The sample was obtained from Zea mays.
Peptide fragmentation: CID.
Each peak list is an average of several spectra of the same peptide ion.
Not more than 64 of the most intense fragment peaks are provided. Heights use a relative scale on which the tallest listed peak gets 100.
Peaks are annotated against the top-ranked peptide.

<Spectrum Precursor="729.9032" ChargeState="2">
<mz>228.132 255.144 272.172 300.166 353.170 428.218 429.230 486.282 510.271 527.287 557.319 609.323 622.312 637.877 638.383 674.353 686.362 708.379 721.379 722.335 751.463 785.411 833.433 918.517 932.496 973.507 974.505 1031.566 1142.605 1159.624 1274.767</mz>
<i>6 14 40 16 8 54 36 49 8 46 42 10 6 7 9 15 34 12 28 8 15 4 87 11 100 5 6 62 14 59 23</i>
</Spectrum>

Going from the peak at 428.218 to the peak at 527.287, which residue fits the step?
gap=99.069; residue=valine (V); residue mass=99.068

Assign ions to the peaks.
486.282 -> y4+, 557.319 -> y5+ +A, 686.362 -> y6+ +E, 833.433 -> y7+ +F, 932.496 -> y8+ +V, 1031.566 -> y9+ +V, 1159.624 -> y10+ +Q, 300.166 -> b2+ +WI, 428.218 -> b3+ +Q, 527.287 -> b4+ +V, 973.507 -> b8+, 1142.605 -> y10-NH3+, 510.271 -> b4-NH3+, 609.323 -> b5-NH3+, 272.172 -> a2+, 721.379 -> p-NH3++, 228.132 -> internal-QV, 974.505 -> b8+ isotope

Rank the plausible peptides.
WIQVVFEAPELK
Probability: 99%

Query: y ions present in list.
y4, y5, y6, y7, y8, y9 and y10.

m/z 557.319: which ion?
m/z 557.319 is assigned as y5+, that is, the last 5 residues (APELK), charge 1+.